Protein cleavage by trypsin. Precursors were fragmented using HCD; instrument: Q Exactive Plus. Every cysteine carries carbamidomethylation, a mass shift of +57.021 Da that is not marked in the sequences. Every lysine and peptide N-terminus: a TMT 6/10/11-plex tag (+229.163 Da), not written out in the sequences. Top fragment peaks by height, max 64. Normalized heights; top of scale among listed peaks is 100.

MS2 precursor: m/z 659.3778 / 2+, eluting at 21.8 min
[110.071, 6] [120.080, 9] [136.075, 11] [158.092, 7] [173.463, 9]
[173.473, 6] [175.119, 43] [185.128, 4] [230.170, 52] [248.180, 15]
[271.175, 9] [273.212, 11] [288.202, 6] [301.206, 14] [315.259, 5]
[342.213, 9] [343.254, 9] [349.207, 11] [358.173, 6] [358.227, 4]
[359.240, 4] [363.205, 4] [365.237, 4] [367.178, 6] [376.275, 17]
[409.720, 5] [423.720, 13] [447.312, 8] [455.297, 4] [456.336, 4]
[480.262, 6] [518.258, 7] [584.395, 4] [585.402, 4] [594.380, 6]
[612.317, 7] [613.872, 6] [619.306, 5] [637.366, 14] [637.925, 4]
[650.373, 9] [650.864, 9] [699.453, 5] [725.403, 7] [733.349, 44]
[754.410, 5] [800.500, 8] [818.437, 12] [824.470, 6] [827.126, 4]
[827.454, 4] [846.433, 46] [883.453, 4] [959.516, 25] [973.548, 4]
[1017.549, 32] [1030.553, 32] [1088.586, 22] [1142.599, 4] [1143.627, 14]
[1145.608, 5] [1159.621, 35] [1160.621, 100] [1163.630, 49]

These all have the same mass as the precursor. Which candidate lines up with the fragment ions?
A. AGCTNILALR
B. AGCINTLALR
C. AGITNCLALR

A
How many b and y ions match? 16 for A, 12 for B and 10 for C.

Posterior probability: 0.99
Annotation:
  158.09 y1-NH3
  175.12 y1
  185.13 internal LA
  230.17 cleaved tag
  271.18 y2-NH3
  273.21 a1
  288.20 y2
  301.21 b1
  342.21 y3-NH3
  358.23 b2
  359.24 y3
  455.30 y4-NH3
  518.26 b3
  585.40 y5
  619.31 b4
  650.37 precursor-H2O²⁺
  650.86 precursor-NH3²⁺
  699.45 y6
  733.35 b5
  800.50 y7
  818.44 a6
  846.43 b6
  959.52 b7
  1017.55 y9
  1030.55 b8
  1143.63 b9